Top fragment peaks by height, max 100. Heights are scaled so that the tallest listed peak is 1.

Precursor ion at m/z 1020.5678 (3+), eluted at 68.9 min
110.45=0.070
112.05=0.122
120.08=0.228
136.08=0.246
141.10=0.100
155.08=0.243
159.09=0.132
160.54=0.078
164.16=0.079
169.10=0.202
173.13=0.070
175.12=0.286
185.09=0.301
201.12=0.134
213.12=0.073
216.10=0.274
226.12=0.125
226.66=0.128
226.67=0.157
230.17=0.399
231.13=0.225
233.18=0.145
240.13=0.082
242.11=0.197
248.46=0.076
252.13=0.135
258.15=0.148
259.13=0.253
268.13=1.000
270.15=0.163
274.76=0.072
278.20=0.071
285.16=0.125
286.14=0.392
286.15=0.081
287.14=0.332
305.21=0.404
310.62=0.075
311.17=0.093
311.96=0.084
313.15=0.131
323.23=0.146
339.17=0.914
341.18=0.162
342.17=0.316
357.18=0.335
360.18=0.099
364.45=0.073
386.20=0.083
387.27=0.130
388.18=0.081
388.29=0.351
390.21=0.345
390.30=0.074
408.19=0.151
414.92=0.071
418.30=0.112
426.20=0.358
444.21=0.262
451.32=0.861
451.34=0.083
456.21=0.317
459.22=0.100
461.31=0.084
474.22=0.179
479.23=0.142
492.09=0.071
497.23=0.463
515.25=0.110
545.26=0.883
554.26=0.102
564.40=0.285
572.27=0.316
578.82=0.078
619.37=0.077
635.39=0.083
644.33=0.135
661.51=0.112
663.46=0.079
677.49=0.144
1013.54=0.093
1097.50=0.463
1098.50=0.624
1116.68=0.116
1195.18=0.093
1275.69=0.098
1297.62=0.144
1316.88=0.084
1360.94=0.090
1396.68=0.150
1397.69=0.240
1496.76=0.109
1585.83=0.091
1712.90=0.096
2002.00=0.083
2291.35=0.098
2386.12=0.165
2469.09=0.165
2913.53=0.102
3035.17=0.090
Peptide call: (+42.01)-AATASAGVPATVSEK(+304.21)QEFYQLLK(+304.21)
Match probability: 90%
Other contenders: none close
Elemental formula: C126[13C]14H225N29[15N]4O42
Calculated mass: 3058.6836 Da
Share of listed intensity explained: 40%
Backbone bonds with an ion: 10 of 22
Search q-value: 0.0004
From protein: Ran-binding protein 6 (RANBP6, O60518)
Measured neutral mass: 3058.682 Da
Order taken from the database: A1-A2, P9-Q20
Matched peaks: 120.08 imm(F), 136.08 imm(Y), 185.09 b2, 216.10 SAG internal, 252.13 PAT-H2O internal, 258.15 a3, 268.13 b3-H2O, 270.15 PAT internal, 286.14 b3, 287.14 ASAG internal, 305.21 whole tag, 339.17 b4-H2O, 357.18 b4, 426.20 b5-H2O, 444.21 b5, 451.32 y1, 497.23 b6-H2O, 515.25 b6, 554.26 b7-H2O, 564.40 y2, 572.27 b7, 677.49 y3, 1195.18 y15++

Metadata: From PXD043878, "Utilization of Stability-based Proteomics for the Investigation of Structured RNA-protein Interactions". Origin (species): Homo sapiens. Sample conditions: strain: LNCaP; material: nuclear lysate. enzyme=trypsin. Spectra were acquired by HCD fragmentation; the instrument was Orbitrap Exploris 480.